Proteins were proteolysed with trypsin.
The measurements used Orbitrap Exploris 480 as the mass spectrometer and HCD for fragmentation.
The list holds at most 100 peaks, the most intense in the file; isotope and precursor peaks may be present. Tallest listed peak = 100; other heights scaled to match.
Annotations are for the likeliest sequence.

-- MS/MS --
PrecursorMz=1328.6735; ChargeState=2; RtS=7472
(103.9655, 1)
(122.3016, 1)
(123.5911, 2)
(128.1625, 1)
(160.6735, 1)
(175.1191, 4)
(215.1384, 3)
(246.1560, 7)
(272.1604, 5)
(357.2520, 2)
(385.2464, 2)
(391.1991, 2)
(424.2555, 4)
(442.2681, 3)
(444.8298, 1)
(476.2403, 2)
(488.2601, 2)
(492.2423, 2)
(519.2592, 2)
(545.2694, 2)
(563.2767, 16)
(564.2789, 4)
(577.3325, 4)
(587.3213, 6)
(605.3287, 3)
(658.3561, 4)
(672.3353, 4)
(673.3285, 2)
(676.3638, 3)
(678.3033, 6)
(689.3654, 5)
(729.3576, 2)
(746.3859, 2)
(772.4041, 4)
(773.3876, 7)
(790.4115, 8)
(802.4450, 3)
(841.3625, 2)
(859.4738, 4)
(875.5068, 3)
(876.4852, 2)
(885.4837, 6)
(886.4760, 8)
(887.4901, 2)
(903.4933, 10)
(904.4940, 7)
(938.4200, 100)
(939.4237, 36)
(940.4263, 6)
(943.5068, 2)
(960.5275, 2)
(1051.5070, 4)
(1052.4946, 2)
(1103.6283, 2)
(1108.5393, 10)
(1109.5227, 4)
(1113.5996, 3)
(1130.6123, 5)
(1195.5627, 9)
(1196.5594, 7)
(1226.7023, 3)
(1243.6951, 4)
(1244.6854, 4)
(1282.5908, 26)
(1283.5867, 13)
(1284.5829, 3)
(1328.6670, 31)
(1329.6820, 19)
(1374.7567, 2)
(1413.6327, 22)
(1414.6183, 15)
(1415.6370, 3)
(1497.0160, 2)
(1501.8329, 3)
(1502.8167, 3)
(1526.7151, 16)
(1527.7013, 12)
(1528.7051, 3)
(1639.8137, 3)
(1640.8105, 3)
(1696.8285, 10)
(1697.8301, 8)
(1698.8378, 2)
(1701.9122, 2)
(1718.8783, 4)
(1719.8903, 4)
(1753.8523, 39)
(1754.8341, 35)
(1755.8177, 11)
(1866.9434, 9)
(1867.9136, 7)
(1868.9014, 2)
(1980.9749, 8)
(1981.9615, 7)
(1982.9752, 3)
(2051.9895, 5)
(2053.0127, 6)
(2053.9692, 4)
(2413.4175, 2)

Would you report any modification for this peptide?
No, none.

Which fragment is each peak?
175.12 y1, 215.14 b2, 246.16 y2, 272.16 b3, 357.25 a4, 385.25 b4, 391.20 int GLGY, 424.26 b5-H2O, 442.27 b5, 476.24 y4, 545.27 y5-H2O, 563.28 y5, 564.28 y5 iso1, 577.33 a6, 587.32 b6-H2O, 605.33 b6, 658.36 b7-H2O, 676.36 b7, 678.30 y6, 772.40 b8-H2O, 773.39 b8-NH3, 790.41 b8, 841.36 y7, 885.48 b9-H2O, 886.48 b9-NH3, 903.49 b9, 904.49 b9 iso1, 938.42 y8, 939.42 y8 iso1, 940.43 y8 iso2, 943.51 b10-NH3, 960.53 b10, 1051.51 y9, 1108.54 y10, 1113.60 b12-NH3, 1130.61 b12, 1195.56 y11, 1196.56 y11 iso1, 1226.70 b13-NH3, 1243.70 b13, 1282.59 y12, 1283.59 y12 iso1, 1284.58 y12 iso2, 1328.67 p²⁺, 1374.76 b14, 1413.63 y13, 1526.72 y14, 1639.81 y15, 1640.81 y15 iso1, 1696.83 y16, 1697.83 y16 iso1, 1698.84 y16 iso2, 1701.91 b18-NH3, 1753.85 y17, 1866.94 y18, 1980.97 y19, 1981.96 y19 iso1, 1982.98 y19 iso2, 2051.99 y20

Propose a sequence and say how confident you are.
1. TLGLGYANIGGLLMSSGIPYDSTEAR (99%)

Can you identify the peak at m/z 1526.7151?
m/z 1526.7151, ion y14, the last 14 residues (LMSSGIPYDSTEAR), charge 1+.

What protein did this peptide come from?
Vitamin B12-dependent ribonucleotide reductase (RL1945, Q1MHX2, Rhizobium johnstonii), residues 545 to 570; it is shared, with other genes numbering 14.

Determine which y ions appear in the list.
y1, y2, y4, y5, y6, y7, y8, y9, y10, y11, y12, y13, y14, y15, y16, y17, y18, y19 and y20.

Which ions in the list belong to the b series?
b2, b3, b4, b5, b6, b7, b8, b9, b10, b12, b13 and b14.